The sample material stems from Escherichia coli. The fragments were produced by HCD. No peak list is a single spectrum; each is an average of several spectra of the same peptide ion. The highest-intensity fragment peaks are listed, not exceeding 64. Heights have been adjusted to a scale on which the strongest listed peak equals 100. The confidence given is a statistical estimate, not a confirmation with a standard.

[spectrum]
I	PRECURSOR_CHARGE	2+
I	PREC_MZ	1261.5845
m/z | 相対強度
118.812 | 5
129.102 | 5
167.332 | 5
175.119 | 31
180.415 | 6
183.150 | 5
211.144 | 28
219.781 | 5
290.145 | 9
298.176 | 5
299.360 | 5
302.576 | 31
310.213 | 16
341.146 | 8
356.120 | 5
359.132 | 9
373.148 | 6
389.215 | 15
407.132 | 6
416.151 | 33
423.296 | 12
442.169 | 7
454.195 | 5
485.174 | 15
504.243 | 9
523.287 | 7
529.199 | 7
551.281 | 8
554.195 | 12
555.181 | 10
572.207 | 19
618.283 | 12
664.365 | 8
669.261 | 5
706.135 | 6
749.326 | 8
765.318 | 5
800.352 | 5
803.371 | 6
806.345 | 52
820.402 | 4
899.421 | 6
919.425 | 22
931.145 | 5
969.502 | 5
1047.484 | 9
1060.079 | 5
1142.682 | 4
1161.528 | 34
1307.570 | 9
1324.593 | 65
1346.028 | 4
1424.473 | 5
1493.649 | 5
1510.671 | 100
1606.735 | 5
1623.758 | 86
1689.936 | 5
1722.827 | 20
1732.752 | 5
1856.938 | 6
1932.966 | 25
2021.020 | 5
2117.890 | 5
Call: [+42.0106]-SNN[+0.9840]GSSPLVLWYNQLGMNDVDR
Confidence: moderate, 80%
Lower-ranked matches: [+42.0106]-SN[+0.9840]NGSSPLVLWYNQLGMNDVDR (very weak, 20%)
Localization is not certain.
Identified fragments, taking the likeliest candidate: 175.12 y1, 183.15 internal PL-CO, 211.14 internal PL, 290.15 y2, 298.18 internal SPL, 310.21 internal PLV, 389.22 y3, 423.30 internal PLVL, 504.24 y4, 618.28 y5, 749.33 y6, 800.35 b8, 803.37 y13-H2O++, 806.35 y7, 899.42 b9, 919.43 y8, 1047.48 y9, 1161.53 y10, 1307.57 y11-NH3, 1324.59 y11, 1493.65 y12-NH3, 1510.67 y12, 1606.74 y13-NH3, 1623.76 y13, 1722.83 y14, 1932.97 y16